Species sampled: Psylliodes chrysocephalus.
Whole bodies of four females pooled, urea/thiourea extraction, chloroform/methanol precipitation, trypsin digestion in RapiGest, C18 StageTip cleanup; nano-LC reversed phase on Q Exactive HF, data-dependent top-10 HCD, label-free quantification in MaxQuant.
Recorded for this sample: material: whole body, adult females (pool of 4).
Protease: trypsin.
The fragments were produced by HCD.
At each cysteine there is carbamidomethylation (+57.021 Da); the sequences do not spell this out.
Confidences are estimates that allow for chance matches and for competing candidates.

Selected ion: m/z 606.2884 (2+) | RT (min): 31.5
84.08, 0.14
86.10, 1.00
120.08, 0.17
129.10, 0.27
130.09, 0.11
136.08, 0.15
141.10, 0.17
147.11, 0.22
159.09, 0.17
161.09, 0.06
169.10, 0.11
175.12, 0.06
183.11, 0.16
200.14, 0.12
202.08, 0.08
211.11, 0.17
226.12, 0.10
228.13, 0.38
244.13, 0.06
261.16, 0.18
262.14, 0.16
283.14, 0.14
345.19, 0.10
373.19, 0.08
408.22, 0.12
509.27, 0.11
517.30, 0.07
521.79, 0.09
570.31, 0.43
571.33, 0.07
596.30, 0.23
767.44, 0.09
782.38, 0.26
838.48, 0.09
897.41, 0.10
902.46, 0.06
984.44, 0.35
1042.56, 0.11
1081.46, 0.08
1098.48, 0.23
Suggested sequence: INSDWSTFNK (prob. 0.99)
PTMs: none
Calculated mass: 1210.5619 Da
Precursor mass error: +0.3 ppm
Intensity explained: 67%
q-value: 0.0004
From protein: Glycoside hydrolase family protein 48 (PSYICH_LOCUS14187, A0A9P0DCZ3)
Protein positions: 79-88
Species: Psylliodes chrysocephalus
Order taken from the database: none
Fragment ions:
- y1, 147.11
- y2, 261.16
- y3, 408.22
- y4, 509.27
- y5, 596.30
- y6, 782.38
- y7, 897.41
- y8, 984.44
- y9, 1098.48
- b2, 228.13
- y1-H2O, 129.10
- y1-NH3, 130.09
- y2-NH3, 244.13
- y9-NH3, 1081.46
- b2-NH3, 211.11
- a2, 200.14
- internal NS, 202.08
- imm(K-NH3), 84.08
- imm(L/I), 86.10
- imm(F), 120.08
- imm(W), 159.09